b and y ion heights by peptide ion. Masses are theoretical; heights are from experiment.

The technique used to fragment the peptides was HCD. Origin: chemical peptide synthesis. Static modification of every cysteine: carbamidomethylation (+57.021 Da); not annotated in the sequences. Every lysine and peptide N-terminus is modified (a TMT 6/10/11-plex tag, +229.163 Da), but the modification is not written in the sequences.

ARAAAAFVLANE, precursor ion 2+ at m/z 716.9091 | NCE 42
	148.060/8 [y(1)+]
	262.103/15 [y(2)+]
	301.207/3 [b(1)+]
	333.140/1 [y(3)+]
	371.232/33 [b(6)++]
	444.766/100 [b(7)++]
	457.308/5 [b(2)+]
	494.301/66 [b(8)++]
	528.346/1 [b(3)+]
	550.843/19 [b(9)++]
	586.361/4 [b(10)++]
	599.383/3 [b(4)+]
	670.420/9 [b(5)+]
	741.457/45 [b(6)+]
	888.525/91 [b(7)+]
	987.594/41 [b(8)+]
	1100.678/8 [b(9)+]
	1171.715/2 [b(10)+]

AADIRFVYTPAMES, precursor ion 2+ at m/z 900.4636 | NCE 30
	235.092/4 [y(2)+]
	301.207/15 [b(1)+]
	366.133/9 [y(3)+]
	372.244/8 [b(2)+]
	487.271/100 [b(3)+]
	501.800/5 [b(7)++]
	534.223/38 [y(5)+]
	583.332/13 [b(8)++]
	633.856/25 [b(9)++]
	635.271/6 [y(6)+]
	682.382/6 [b(10)++]
	717.901/58 [b(11)++]
	783.421/71 [b(12)++]
	847.942/97 [b(13)++]
	1002.593/6 [b(7)+]
	1165.657/6 [b(8)+]
	1266.704/14 [b(9)+]
	1313.656/40 [y(11)+]

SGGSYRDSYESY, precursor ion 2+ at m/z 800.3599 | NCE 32
	182.081/23 [y(1)+]
	269.113/21 [y(2)+]
	317.202/15 [b(1)+]
	374.224/8 [b(2)+]
	419.224/15 [b(6)++]
	431.245/6 [b(3)+]
	476.738/60 [b(7)++]
	518.277/21 [b(4)+]
	520.254/12 [b(8)++]
	601.786/15 [b(9)++]
	666.307/100 [b(10)++]
	681.341/23 [b(5)+]
	709.823/47 [b(11)++]
	1082.443/8 [y(8)+]
	1226.496/13 [y(10)+]
	1283.517/40 [y(11)+]
	1331.607/8 [b(10)+]

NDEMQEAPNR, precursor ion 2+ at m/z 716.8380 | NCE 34
	175.119/36 [y(1)+]
	289.162/2 [y(2)+]
	344.213/18 [b(1)+]
	386.215/27 [y(3)+]
	423.200/3 [y(7)++]
	457.252/100 [y(4)+]
	459.240/70 [b(2)+]
	586.294/9 [y(5)+]
	588.283/36 [b(3)+]
	714.353/9 [y(6)+]
	719.323/25 [b(4)+]
	845.393/22 [y(7)+]
	847.382/27 [b(5)+]
	974.436/39 [y(8)+]
	976.424/73 [b(6)+]
	1047.461/52 [b(7)+]
	1089.463/13 [y(9)+]
	1258.557/12 [b(9)+]

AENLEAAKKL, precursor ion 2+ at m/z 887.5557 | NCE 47
	301.207/90 [b(1)+]
	430.250/99 [b(2)+]
	489.360/30 [y(2)+]
	494.850/3 [y(5)++]
	544.293/100 [b(3)+]
	657.377/33 [b(4)+]
	786.419/57 [b(5)+]
	846.618/11 [y(3)+]
	857.457/27 [b(6)+]
	917.655/8 [y(4)+]
	928.494/11 [b(7)+]
	988.692/7 [y(5)+]
	1117.734/4 [y(6)+]
	1230.819/2 [y(7)+]
	1285.752/2 [b(8)+]

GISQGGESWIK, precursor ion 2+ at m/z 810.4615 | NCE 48
	287.192/100 [b(1)+]
	376.276/41 [y(1)+]
	400.276/32 [b(2)+]
	487.308/20 [b(3)+]
	489.360/13 [y(2)+]
	615.366/10 [b(4)+]
	672.388/7 [b(5)+]
	675.439/2 [y(3)+]
	729.409/7 [b(6)+]
	762.471/1 [y(4)+]
	858.452/8 [b(7)+]
	945.484/4 [b(8)+]

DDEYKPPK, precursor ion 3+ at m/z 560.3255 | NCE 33
	285.694/8 [y(3)++]
	345.197/18 [b(1)+]
	376.276/23 [y(1)+]
	460.224/35 [b(2)+]
	464.323/12 [y(4)++]
	473.328/14 [y(2)+]
	545.855/32 [y(5)++]
	555.298/100 [b(5)++]
	570.381/72 [y(3)+]
	589.267/16 [b(3)+]
	603.824/10 [b(6)++]
	610.376/43 [y(6)++]
	667.890/22 [y(7)++]
	1109.588/4 [b(5)+]

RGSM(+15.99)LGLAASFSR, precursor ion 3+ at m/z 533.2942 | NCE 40
	175.119/58 [y(1)+]
	193.639/5 [b(1)++]
	222.150/5 [b(2)++]
	262.151/9 [y(2)+]
	265.666/12 [b(3)++]
	339.184/12 [b(4)++]
	386.271/4 [b(1)+]
	395.726/4 [b(5)++]
	409.219/14 [y(3)+]
	424.237/19 [b(6)++]
	443.293/3 [b(2)+]
	480.779/16 [b(7)++]
	496.251/42 [y(4)+]
	516.297/19 [b(8)++]
	530.325/6 [b(3)+]
	551.816/11 [b(9)++]
	567.289/72 [y(5)+]
	595.332/9 [b(10)++]
	638.326/100 [y(6)+]
	677.360/4 [b(4)+]
	751.410/24 [y(7)+]
	808.431/53 [y(8)+]
	847.466/6 [b(6)+]
	921.515/12 [y(9)+]
	960.550/3 [b(7)+]
	1031.587/1 [b(8)+]
	1189.656/1 [b(10)+]